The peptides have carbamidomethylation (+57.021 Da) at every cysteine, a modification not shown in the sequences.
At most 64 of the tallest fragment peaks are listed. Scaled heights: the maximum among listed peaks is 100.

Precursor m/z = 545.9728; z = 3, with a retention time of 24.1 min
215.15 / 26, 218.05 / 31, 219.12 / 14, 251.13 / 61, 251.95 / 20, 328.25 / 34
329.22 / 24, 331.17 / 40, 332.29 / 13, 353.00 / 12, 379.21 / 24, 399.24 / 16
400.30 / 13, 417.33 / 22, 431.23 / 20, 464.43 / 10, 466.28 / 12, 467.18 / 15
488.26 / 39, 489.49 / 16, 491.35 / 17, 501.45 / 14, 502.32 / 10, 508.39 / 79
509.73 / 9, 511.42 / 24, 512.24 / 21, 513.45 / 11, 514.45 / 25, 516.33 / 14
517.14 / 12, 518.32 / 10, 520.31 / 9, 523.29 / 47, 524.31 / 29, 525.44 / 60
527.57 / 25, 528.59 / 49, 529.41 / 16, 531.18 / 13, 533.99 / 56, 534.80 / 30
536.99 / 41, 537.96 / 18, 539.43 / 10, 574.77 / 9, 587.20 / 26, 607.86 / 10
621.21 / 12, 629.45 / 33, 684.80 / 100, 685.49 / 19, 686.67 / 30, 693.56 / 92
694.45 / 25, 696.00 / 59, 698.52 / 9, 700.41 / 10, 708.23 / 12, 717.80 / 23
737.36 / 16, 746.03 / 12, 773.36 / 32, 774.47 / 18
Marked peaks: 251.13 -> b2+; 379.21 -> b3+; 399.24 -> y4-H2O+; 417.33 -> y4+; 488.26 -> y5+; 508.39 -> y10++ or y14+++; 525.44 -> b9++; 574.77 -> b10++; 587.20 -> y6+; 621.21 -> b5+; 629.45 -> y12++; 693.56 -> y13++; 696.00 -> b13++; 773.36 -> y8+; 774.47 -> y8+ iso1
Proposed sequence: LHQLENKGEVAGNVK (99%)
Mods: none
Explained intensity: 35%
Residues the ladder does not order: L1-H2, L4-E5, N6-K7, G8-E9, G12-N13, V14-K15

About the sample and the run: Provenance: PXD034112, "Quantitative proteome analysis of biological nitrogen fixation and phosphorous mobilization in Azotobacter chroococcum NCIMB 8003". Experimental condition: organism: Azotobacter chroococcum; strain: NCIMB 8003; material: cells. Enzyme used for proteolysis: trypsin. Recorded with CID fragmentation (instrument: Orbitrap Fusion). Expect fragment mass errors of up to 0.5 m/z.